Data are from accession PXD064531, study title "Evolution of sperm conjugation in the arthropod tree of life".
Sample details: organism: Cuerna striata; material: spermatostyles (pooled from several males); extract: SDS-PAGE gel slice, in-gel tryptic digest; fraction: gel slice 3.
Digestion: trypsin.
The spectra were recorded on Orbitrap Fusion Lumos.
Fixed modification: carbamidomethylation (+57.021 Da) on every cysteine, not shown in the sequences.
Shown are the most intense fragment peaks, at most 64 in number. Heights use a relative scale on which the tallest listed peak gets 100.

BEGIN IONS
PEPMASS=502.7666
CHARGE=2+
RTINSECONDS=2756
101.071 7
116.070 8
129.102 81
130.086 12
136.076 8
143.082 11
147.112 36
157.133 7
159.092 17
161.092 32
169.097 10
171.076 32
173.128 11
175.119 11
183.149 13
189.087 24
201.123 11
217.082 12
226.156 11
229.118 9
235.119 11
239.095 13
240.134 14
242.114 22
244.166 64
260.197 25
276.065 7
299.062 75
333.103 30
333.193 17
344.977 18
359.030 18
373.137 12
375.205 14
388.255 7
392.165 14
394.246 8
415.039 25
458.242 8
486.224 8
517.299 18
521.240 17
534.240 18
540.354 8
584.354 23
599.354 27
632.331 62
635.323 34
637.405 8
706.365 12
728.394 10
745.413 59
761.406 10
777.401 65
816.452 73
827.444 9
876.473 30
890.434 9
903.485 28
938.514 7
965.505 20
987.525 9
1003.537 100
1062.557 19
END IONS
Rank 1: TSALDEQLK (99%)
Mods: none
Formula: C42H73N11O17
Calculated mass: 1003.5186 Da
Precursor mass error: +0.1 ppm
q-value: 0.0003
From protein: Cadherin domain-containing protein (g.48676, A0A1B6GTV1)
Labelled peaks:
- 101.071: imm(Q)
- 129.102: y1-H2O
- 130.086: y1-NH3
- 147.112: y1
- 161.092: a2
- 171.076: b2-H2O
- 189.087: b2
- 242.114: b3-H2O
- 260.197: y2
- 373.137: DEQ internal
- 388.255: y3
- 486.224: LDEQ internal
- 517.299: y4
- 632.331: y5
- 728.394: y6-NH3
- 745.413: y6
- 816.452: y7
- 903.485: y8
Apparently also in the isolation window: KVAAPYMPK [z=2] - y2 244.166, y3 375.205, y5 635.323, y6 706.365, b7 761.406, y7 777.401